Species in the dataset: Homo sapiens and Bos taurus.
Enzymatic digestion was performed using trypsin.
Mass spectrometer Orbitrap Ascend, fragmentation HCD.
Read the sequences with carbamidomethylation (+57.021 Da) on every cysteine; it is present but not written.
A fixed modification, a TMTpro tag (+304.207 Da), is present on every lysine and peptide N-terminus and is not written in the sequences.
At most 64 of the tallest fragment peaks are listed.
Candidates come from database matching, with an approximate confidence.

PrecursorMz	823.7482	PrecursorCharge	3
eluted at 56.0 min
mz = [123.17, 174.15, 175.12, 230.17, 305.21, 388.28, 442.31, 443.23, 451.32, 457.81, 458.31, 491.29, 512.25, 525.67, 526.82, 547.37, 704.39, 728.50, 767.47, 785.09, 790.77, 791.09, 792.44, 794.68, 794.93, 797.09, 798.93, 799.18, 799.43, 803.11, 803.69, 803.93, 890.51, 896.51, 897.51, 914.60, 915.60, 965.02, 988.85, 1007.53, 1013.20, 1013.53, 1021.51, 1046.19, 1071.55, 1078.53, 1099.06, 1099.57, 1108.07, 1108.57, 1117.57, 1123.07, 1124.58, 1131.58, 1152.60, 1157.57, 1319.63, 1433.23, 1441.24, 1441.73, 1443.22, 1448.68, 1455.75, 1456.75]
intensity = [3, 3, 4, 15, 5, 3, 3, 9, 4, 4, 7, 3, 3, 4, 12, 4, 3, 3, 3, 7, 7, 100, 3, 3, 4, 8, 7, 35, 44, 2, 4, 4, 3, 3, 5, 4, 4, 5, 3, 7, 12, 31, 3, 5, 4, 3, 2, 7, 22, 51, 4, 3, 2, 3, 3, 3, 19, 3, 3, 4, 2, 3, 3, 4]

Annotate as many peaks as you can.
p-H3PO4^3 = 791.09 | y15-H3PO4 = 1319.63 | b3^2 = 526.82 | y5 = 443.23 | intact tag = 305.21 | b13-H3PO4^2 = 965.02 | y1 = 175.12 | b1 = 491.29 | y16-H3PO4 = 1448.68 | y11-H3PO4 = 1021.51 | y6-H3PO4 = 512.25 | y12-H3PO4 = 1078.53 | b8^2 = 704.39

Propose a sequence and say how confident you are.
WKEPGSGGPQNLS[Phospho]GPGGR, 99%

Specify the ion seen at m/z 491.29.
m/z 491.29 represents b1, namely the first residue (W), charge 1+.

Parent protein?
Nonsense-mediated mRNA decay factor SMG9 (SMG9, Q9H0W8, Homo sapiens), residues 20 to 37.

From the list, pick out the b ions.
b1, b3 and b8.

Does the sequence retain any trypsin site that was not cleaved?
1, C-terminal to K2.